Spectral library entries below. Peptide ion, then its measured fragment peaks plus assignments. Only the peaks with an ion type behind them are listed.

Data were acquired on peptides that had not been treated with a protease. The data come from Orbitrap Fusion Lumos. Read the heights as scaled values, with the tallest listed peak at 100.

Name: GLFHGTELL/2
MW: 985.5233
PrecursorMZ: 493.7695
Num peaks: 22
110.071 5 imm H
120.081 5 imm F
132.102 35 y(1)
143.118 9 a(2)
171.112 2 b(2)
195.087 2 HG internal
245.185 9 y(2)
257.138 2 FH-CO internal
285.134 3 FH internal
427.244 5 a(4)
455.239 10 b(4)
512.261 7 b(5)
585.314 2 a(6)
595.298 6 b(6)-H2O
613.308 14 b(6)
714.355 14 a(7)
724.340 26 b(7)-H2O
742.350 100 b(7)
816.424 2 y(7)
827.439 23 a(8)
837.421 7 b(8)-H2O
855.434 43 b(8)
Assignment confidence: confident

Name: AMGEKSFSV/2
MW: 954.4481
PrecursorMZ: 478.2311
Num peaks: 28
104.053 7 imm M
118.086 11 y(1)
120.081 8 imm F
175.090 68 a(2)
187.107 3 y(2)-H2O
203.084 14 b(2)
205.118 15 y(2)
207.112 3 SF-CO internal
235.107 4 SF internal
260.105 3 b(3)
297.155 3 GEK-H2O internal
315.165 7 GEK internal
363.202 2 KSF internal
389.148 2 b(4)
402.197 13 GEKS internal
421.208 2 y(4)-H2O
450.233 4 KSFS internal
567.312 16 y(5)
586.263 2 b(6)-H2O
604.274 4 b(6)
696.352 5 y(6)
733.330 3 b(7)-H2O
735.365 12 y(7)-H2O
751.339 7 b(7)
753.375 100 y(7)
820.362 4 b(8)-H2O
838.371 10 b(8)
884.416 12 y(8)
Assignment confidence: confident

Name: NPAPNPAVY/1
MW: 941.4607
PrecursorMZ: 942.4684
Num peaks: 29
136.075 4 imm Y
141.102 6 PA-CO internal
169.097 30 PA internal
182.081 2 y(1)
184.108 12 a(2)
212.102 100 b(2)
268.165 41 PAV internal
281.148 14 y(2)
283.139 38 b(3)
309.155 14 PNP internal
352.198 9 a(4)
363.165 34 b(4)-NH3
380.191 68 b(4)
382.207 9 NPAV internal
449.239 55 y(4)
477.208 15 b(5)-NH3
479.260 30 PNPAV internal
494.234 11 b(5)
548.282 5 PAPNPA internal
563.281 3 y(5)
574.259 5 b(6)-NH3
643.306 3 y(6)-NH3
645.296 6 b(7)-NH3
660.333 21 y(6)
662.324 5 b(7)
731.370 3 y(7)
744.366 4 b(8)-NH3
761.394 4 b(8)
828.422 4 y(8)
Assignment confidence: confident